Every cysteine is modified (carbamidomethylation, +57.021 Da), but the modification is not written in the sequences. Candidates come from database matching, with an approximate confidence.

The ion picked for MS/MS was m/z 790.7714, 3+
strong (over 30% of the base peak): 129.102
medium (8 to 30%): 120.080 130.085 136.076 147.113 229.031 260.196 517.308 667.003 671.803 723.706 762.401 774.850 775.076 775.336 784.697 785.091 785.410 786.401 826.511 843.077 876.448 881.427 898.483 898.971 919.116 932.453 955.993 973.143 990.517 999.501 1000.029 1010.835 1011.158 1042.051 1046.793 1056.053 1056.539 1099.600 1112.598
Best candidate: KQDELKRIARELAEDDSILK
P(correct): 90%
Close rivals: none
Calculated monoisotopic mass: 2369.2914 Da; Bonds covered: 5 of 19; Protein: ATP synthase F(0) complex subunit e, mitochondrial (ATP5ME, P56385); Position in protein: 50-69; Organism: Homo sapiens; Observed mass: 2369.292 Da; Order taken from the database: K1-D15
Explained peaks:
- b2-H2O 2+, 120.080
- y1-H2O, 129.102
- y1-NH3, 130.085
- y1, 147.113
- y2, 260.196
- precursor-NH3 3+, 785.091
- b15 2+, 898.483
- b16 2+, 955.993
- b17-H2O 2+, 990.517
- b17 2+, 999.501
- b18 2+, 1056.053
- b19 2+, 1112.598

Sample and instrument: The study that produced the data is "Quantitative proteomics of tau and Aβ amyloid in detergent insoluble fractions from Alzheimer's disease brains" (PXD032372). Material from Homo sapiens was analysed. The sample: material: frontal cortex; clinical group: Alzheimer's disease. Proteins were proteolysed with Lys-N. MS instrument: Orbitrap Eclipse | fragmentation: HCD.